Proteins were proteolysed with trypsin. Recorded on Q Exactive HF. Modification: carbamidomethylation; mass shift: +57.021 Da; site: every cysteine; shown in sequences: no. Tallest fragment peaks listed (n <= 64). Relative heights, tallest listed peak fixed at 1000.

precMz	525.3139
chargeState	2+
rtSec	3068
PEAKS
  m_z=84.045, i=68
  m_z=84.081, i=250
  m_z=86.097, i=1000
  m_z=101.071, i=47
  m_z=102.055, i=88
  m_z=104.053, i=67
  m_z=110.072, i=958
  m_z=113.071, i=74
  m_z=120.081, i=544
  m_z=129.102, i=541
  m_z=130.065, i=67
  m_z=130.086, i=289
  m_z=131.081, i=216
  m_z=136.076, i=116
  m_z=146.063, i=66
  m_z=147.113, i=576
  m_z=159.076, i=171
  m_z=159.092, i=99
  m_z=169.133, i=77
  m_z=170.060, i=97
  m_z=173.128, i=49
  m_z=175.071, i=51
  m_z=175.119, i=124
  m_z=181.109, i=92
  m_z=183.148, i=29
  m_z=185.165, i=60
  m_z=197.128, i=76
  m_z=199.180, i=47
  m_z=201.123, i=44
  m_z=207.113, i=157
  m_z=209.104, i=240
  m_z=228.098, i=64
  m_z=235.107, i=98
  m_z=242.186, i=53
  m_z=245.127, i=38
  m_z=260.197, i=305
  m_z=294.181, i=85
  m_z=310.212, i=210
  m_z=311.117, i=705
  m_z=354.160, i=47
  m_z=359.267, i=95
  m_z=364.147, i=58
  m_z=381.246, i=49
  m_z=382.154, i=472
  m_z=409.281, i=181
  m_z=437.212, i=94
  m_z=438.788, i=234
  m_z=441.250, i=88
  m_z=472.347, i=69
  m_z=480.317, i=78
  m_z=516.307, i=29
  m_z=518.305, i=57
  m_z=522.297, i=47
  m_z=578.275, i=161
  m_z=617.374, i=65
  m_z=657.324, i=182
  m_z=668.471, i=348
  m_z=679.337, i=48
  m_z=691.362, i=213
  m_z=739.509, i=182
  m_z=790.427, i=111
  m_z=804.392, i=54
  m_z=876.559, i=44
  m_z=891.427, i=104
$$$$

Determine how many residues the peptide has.
Its length is 9 residues.

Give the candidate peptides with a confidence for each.
[+42.0106]-MHAPVLVLK
Estimated probability: 99%

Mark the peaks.
147.113 (y1), 260.197 (y2), 359.267 (y3), 472.347 (y4), 668.471 (y6), 739.509 (y7), 876.559 (y8), 438.788 (y8^2), 311.117 (b2), 382.154 (b3), 578.275 (b5), 691.362 (b6), 790.427 (b7), 129.102 (y1-H2O), 130.086 (y1-NH3), 242.186 (y2-H2O), 364.147 (b3-H2O), 146.063 (a1), 354.160 (a3), 516.307 (precursor-H2O^2), 169.133 (int PV-CO), 181.109 (int HA-CO), 197.128 (int PV), 209.104 (int HA), 310.212 (int PVL), 381.246 (int APVL), 409.281 (int PVLV), 84.081 (imm(K-NH3)), 86.097 (imm(L/I)), 104.053 (imm(M)), 110.072 (imm(H))